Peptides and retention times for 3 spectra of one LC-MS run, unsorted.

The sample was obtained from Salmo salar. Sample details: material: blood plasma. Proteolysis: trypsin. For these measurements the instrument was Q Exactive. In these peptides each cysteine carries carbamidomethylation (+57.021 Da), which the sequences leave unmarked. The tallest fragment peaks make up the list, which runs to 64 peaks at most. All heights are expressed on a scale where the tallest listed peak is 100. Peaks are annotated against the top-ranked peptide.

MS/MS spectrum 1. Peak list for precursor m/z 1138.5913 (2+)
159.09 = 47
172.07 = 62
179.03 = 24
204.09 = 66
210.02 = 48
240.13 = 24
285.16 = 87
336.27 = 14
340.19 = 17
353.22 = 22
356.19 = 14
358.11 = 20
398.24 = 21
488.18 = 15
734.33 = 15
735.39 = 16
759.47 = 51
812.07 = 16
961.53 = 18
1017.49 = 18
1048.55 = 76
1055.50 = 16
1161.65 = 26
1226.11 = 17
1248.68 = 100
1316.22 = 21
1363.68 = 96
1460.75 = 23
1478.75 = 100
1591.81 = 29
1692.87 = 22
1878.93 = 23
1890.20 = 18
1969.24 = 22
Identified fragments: y7 759.47, y9 961.53, y10 1048.55, y11 1161.65, y12 1248.68, y13 1363.68, y14 1478.75, y15 1591.81, y16 1692.87, y18 1878.93, b2 172.07, b3 285.16, b4 398.24, y14-H2O 1460.75
Peptide call: GNLLADTIDN(+0.98)SISSDSLASLIR
Conf.: very strong, 98%
RT (min): 130.5

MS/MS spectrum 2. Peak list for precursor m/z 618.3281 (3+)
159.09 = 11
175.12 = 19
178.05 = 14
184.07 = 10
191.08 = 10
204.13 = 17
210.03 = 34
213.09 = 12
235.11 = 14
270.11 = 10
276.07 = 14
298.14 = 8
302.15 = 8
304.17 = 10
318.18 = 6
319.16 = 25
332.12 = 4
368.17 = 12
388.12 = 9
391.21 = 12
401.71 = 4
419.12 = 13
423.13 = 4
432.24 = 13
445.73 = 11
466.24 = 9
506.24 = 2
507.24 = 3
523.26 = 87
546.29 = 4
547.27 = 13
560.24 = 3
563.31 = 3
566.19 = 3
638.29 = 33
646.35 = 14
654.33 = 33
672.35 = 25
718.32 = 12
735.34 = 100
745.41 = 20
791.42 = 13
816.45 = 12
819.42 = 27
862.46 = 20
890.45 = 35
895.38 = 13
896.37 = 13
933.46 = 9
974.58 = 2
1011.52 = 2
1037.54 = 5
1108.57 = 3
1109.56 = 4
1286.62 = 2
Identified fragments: y2 204.13, y3 319.16, y4 432.24, y5 547.27, y6 646.35, y7 745.41, y8 816.45, b3 391.21, b6 672.35, b7 819.42, b8 890.45, b8 2+ 445.73, b10 1108.57, b6-H2O 654.33, a7 791.42, a8 862.46
Peptide call: RSFPPSFAFAVVDIN(+0.98)GK
Conf.: strong, 95%
RT (min): 103.3

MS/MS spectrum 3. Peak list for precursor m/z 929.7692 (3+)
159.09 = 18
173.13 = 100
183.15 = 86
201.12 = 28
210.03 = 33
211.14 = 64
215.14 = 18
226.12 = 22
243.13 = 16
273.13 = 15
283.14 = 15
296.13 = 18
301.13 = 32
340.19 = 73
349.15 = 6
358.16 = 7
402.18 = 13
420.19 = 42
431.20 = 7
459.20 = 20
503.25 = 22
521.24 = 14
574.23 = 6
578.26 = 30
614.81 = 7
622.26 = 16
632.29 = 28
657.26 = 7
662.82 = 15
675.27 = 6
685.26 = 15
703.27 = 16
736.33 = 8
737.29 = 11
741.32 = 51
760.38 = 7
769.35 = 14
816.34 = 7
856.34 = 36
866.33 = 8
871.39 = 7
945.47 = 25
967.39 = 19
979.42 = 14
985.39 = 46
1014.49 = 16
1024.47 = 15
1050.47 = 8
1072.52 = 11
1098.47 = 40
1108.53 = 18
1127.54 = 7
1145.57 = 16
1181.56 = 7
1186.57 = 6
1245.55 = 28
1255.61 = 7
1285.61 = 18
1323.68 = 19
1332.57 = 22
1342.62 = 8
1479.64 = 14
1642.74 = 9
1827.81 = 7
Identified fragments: y3 420.19, y4 521.24, y5 578.26, y6 741.32, y7 856.34, y8 985.39, y9 1098.47, y10 1245.55, y11 1332.57, y12 1479.64, y15 1827.81, b2 201.12, b10 1145.57, y3-H2O 402.18, y8-H2O 967.39, a2 173.13, GTH internal 296.13, PLE internal 340.19, GQY internal 349.15, LED internal 358.16, YGTH internal 459.20, PLEY internal 503.25, PLEYE internal 632.29
Peptide call: SLPLEYEKGQYFSFLEDYGTHYT
Conf.: very strong, 99%
RT (min): 117.1